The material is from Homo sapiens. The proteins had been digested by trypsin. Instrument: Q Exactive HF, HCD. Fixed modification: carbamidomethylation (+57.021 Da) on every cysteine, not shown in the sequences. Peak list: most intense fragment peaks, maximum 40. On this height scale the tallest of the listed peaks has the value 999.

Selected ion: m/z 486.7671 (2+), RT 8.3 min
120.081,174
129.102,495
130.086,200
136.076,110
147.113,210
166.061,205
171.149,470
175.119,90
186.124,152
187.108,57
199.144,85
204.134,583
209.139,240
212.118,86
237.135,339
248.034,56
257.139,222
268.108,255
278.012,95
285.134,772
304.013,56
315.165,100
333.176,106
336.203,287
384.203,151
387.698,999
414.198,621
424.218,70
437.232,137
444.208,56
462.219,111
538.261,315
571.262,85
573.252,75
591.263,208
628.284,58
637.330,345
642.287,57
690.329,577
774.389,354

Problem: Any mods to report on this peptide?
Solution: The answer is no.

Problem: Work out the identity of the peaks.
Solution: 129.102 = y1-H2O+, 130.086 = y1-NH3+, 136.076 = imm(Y), 147.113 = y1+, 171.149 = a2+, 186.124 = y2-H2O+, 187.108 = y2-NH3+, 199.144 = b2+, 204.134 = y2+, 209.139 = internal VH-CO, 237.135 = internal VH, 336.203 = b3+, 387.698 = y7++, 424.218 = y4+, 437.232 = y8++, 538.261 = y5+, 637.330 = y6+, 774.389 = y7+

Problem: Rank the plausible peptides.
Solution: VVHVNGYGK
Probability correct: 99%

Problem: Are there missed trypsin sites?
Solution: Missed sites: 0.

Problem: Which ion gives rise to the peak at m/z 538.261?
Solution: The peak at m/z 538.261 comes from y5+, that is, the last 5 residues (NGYGK), charge 1+.

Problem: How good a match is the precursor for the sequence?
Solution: +0.8 ppm, based on a calculated m/z of 486.7667.

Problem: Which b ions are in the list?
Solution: b2 and b3.